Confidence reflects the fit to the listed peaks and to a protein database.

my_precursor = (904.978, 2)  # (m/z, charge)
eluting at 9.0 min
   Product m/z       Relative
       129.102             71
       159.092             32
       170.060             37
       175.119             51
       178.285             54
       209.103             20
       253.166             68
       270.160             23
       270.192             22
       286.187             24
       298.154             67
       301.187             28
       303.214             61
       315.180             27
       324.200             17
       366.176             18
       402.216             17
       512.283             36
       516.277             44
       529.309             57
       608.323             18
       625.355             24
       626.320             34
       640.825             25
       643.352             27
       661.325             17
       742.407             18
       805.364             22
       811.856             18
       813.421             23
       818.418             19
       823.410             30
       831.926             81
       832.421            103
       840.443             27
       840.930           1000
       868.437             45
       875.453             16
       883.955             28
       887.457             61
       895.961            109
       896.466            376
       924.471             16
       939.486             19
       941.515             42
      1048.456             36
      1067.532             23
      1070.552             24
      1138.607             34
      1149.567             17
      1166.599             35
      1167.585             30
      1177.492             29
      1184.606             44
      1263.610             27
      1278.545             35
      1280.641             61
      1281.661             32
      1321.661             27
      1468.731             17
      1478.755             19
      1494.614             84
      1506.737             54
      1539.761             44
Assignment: LRAFHNEAQVNPERK - 99%
Modified residues: none | Monoisotopic mass: 1807.9442 Da | Bonds covered: 12 of 14 | Protein match: T-complex protein 1 subunit alpha (Tcp1, P11983) | Protein positions: 467-481 | Neutral mass: 1807.941 Da | Stretches of unproven order: L1-R2, P12-E13
Peak annotations:
m/z 129.102: y1-H2O+
m/z 253.166: b2-NH3+
m/z 270.192: b2+
m/z 286.187: y2-NH3+
m/z 303.214: y2+
m/z 324.200: b3-NH3+
m/z 512.283: y4-NH3+
m/z 529.309: y4+
m/z 608.323: b5-NH3+
m/z 625.355: b5+
m/z 626.320: y5-NH3+
m/z 640.825: b11++
m/z 643.352: y5+
m/z 661.325: y11++
m/z 742.407: y6+
m/z 823.410: b14-NH3++
m/z 831.926: b14++
m/z 832.421: b14++ M+1
m/z 840.443: a7+
m/z 868.437: b7+
m/z 895.961: prec-H2O++
m/z 896.466: prec-NH3++
m/z 939.486: b8+
m/z 941.515: y8+
m/z 1067.532: b9+
m/z 1070.552: y9+
m/z 1138.607: a10+
m/z 1149.567: b10-NH3+
m/z 1166.599: b10+
m/z 1167.585: y10-NH3+
m/z 1184.606: y10+
m/z 1263.610: b11-NH3+
m/z 1280.641: b11+
m/z 1321.661: y11+
m/z 1468.731: y12+
m/z 1478.755: a13+
m/z 1506.737: b13+
m/z 1539.761: y13+

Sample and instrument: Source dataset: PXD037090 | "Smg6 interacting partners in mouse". Species sampled: Mus musculus. The sample was digested using trypsin. Mass spectrometer: LTQ Orbitrap Elite. Fragmentation method: HCD.